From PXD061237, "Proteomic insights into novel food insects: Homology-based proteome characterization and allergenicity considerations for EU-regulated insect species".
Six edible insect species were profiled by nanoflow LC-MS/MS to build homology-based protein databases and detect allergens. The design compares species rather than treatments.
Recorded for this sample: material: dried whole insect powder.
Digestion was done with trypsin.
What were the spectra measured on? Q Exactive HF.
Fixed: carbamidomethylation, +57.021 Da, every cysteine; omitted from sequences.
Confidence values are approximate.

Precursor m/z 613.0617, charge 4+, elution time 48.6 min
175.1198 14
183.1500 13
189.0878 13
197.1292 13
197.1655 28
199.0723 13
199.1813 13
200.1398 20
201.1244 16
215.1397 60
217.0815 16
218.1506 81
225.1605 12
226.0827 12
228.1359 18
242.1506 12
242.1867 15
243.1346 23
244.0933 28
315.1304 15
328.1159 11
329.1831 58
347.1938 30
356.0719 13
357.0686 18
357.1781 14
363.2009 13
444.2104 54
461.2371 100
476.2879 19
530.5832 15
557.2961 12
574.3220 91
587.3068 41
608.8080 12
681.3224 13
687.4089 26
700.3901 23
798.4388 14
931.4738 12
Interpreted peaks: 461.2371: y4, 574.3220: y5, 218.1506: y2, 215.1397: internal-TL, 329.1831: y3-H2O, 444.2104: y4-NH3, 587.3068: b5, 347.1938: y3, 244.0933: internal-NE, 687.4089: y6, 700.3901: b6, 243.1346: internal-LE, 200.1398: y2-H2O, 228.1359: internal-LN, 217.0815: internal-ES, 201.1244: y2-NH3, 242.1867: b2, 315.1304: internal-NEA, 357.1781: internal-LNE, 798.4388: y7-H2O, 197.1292: internal-TL-H2O, 189.0878: internal-ES-CO, 199.0723: internal-ES-H2O, 608.8080: p-NH3^4, 557.2961: y5-NH3, 225.1605: b2-NH3, 931.4738: y8, 226.0827: internal-NE-H2O, 242.1506: internal-LQ
Ranking:
1) KLESELQTLHSDLDELLNEAK + an aluminium ion in place of three protons (+23.958 Da) (site open) | 40%
2) anything else | 60%
Observed mass: 2448.218 Da